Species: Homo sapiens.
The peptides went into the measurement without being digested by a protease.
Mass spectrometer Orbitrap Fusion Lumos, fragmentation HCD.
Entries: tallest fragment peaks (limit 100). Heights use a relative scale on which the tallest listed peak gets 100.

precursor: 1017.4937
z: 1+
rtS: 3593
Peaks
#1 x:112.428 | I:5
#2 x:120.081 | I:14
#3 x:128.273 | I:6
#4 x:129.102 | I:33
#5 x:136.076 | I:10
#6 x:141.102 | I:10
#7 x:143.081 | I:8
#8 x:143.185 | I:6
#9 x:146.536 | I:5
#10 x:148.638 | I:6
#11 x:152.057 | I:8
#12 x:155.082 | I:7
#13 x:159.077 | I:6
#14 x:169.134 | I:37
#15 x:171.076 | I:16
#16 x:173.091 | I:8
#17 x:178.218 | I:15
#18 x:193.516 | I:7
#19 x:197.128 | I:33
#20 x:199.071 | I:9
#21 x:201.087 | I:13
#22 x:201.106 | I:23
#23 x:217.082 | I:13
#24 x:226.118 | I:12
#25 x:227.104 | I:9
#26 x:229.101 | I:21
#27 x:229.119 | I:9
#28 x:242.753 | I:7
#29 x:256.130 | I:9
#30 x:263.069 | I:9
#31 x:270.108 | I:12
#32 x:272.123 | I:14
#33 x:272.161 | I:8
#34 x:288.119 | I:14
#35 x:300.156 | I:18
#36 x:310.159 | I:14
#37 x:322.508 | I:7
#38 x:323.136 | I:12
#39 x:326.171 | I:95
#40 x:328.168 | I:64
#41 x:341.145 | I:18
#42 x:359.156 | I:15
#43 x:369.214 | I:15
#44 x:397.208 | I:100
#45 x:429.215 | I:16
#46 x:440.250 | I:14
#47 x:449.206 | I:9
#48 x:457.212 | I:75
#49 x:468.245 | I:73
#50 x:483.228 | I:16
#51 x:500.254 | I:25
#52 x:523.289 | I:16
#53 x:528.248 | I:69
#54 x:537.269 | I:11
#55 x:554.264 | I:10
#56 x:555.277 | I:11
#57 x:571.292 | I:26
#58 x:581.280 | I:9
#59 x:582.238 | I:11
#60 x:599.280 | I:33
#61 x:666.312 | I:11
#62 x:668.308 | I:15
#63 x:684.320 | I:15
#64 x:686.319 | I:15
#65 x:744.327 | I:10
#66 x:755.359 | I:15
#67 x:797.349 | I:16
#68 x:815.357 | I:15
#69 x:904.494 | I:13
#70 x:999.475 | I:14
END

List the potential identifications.
- MPVEAASEAL - 99%

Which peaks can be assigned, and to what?
397.208 (int. PVEA) | 326.171 (int. PVE) | 457.212 (b4) | 468.245 (int. PVEAA) | 528.248 (b5) | 328.168 (b3) | 599.280 (b6) | 571.292 (a6) | 500.254 (a5) | 201.106 (a2) | 229.101 (b2) | 300.156 (int. VEA) | 429.215 (a4) | 797.349 (b8-H2O) | 668.308 (b7-H2O) | 815.357 (b8) | 359.156 (int. EAAS) | 686.319 (b7) | 288.119 (int. ASE) | 272.123 (int. EAA) | 999.475 (precursor-H2O) | 270.108 (int. ASE-H2O) | 555.277 (int. PVEAAS) | 581.280 (b6-H2O)